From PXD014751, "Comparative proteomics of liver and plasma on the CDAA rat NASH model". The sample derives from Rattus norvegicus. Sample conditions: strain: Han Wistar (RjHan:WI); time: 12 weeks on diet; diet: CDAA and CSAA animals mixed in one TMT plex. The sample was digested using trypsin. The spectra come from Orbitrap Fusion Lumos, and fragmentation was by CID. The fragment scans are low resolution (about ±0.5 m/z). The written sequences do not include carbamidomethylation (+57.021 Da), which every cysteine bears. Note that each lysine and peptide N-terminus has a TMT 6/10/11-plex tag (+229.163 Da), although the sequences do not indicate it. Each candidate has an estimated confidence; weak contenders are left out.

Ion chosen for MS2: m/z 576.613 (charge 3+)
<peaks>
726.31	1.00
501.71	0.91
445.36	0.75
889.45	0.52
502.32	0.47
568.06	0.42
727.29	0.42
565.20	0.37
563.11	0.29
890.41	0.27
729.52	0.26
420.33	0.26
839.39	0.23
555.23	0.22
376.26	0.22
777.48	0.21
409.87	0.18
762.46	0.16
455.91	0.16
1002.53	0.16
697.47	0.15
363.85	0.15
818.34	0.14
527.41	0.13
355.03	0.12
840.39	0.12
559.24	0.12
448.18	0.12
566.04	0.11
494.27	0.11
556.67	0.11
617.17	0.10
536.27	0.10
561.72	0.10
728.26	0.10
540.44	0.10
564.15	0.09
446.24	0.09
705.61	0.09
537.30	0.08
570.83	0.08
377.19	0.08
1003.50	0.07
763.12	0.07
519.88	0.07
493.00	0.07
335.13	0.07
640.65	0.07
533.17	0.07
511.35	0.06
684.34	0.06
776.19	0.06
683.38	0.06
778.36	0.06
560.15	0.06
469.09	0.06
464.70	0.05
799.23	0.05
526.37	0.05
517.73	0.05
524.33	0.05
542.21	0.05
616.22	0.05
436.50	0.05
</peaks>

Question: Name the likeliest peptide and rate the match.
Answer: MVDNEAIYDICR
Posterior probability: 0.99

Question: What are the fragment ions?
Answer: {"y2 +CR": 335.13, "y3 +I": 448.18, "y4 +D": 563.11, "y5 +Y": 726.31, "y5(2+)": 363.85, "y6 +I": 839.39, "y6(2+)": 420.33, "y7(2+) +A": 455.91, "y11(2+)": 684.34, "b5": 818.34, "b6 +A": 889.45, "b6(2+)": 445.36, "b7 +I": 1002.53, "b7(2+)": 501.71, "b10(2+) +YDI": 697.47, "b11(2+) +C": 777.48, "y4 iso1": 564.15, "y5 iso1": 727.29, "y6 iso1": 840.39, "b6 iso1": 890.41, "b7 iso1": 1003.50}

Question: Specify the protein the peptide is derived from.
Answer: Tubulin alpha-8 chain (Tuba8, Q6AY56), residues 203 to 214 (shared; other genes: 9).

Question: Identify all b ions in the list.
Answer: b5, b6, b7, b10 and b11.